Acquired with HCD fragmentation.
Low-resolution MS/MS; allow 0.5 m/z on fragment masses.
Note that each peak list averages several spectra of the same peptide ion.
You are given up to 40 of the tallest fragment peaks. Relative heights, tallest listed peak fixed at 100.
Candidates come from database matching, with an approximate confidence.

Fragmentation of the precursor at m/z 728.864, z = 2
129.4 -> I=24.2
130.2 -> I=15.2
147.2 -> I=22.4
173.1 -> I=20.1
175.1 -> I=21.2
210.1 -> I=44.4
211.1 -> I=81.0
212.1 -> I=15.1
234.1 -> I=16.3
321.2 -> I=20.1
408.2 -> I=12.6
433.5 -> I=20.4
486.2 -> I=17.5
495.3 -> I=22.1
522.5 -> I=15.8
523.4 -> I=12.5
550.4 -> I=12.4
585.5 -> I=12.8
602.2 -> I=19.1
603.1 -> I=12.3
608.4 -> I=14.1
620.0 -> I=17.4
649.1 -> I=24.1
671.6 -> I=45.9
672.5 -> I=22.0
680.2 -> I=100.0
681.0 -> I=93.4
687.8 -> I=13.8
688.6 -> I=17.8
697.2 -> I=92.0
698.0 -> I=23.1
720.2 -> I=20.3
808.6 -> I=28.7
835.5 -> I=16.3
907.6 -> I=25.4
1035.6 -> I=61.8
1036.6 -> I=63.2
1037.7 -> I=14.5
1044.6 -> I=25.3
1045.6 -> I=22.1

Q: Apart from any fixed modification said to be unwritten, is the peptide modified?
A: Yes. Modification entry: oxidation on M2.

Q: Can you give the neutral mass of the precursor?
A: 1455.713 Da, from (m/z − 1.00728) × 2.

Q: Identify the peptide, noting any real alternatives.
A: {"AM(ox)GHHVTVISSSSK": 0.99}

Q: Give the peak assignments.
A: y1 (147.2), y2 (234.1), y3 (321.2), y4 (408.2), y5 (495.3), b5 (550.4), y6 (608.4), y12++ (620.0), y8 (808.6), y9 (907.6), y10 (1044.6)

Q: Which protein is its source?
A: Probable cinnamyl alcohol dehydrogenase (CAD, O24562), residues 202 to 215.

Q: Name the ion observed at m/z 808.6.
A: Ion y8 is the peak at m/z 808.6: the last 8 residues (TVISSSSK), charge 1+.

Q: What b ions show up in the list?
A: b5.